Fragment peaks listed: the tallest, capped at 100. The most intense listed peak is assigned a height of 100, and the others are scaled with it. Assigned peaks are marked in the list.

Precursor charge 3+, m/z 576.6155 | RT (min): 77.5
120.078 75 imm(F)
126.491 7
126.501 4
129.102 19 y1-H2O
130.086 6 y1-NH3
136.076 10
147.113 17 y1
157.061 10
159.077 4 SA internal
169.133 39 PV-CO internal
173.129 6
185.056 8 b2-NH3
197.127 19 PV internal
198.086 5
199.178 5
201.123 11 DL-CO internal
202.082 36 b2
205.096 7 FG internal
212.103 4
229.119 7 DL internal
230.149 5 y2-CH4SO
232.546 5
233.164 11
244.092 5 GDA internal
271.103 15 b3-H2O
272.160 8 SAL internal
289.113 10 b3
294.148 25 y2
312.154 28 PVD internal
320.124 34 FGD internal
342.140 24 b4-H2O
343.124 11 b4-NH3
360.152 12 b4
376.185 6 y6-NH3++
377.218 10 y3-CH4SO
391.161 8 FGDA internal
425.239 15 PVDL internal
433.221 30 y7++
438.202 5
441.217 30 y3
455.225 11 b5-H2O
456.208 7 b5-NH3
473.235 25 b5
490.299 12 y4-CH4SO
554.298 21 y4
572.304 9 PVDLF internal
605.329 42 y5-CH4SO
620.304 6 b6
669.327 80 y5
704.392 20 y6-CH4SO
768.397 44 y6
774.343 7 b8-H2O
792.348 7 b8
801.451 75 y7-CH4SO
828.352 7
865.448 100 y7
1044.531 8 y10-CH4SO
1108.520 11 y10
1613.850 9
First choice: SNSALFGDAPVDLFM(+15.99)K [99%]
PTMs: oxidation on M15
Formula: C77H118N18O25S
Explained intensity: 92%
Bonds covered: 13 of 15
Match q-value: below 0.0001
Observed mass: 1726.825 Da

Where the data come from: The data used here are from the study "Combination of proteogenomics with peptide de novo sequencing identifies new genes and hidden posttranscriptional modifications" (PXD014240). The sample material stems from Sordaria macrospora. Sample details: strain: R19027 (wild type); genotype: wild type; genome: PRJNA391581; material: mycelium; time: 7 days; medium: BMM liquid medium; method: trypsin digestion, pH 8. Proteolysis was carried out with trypsin.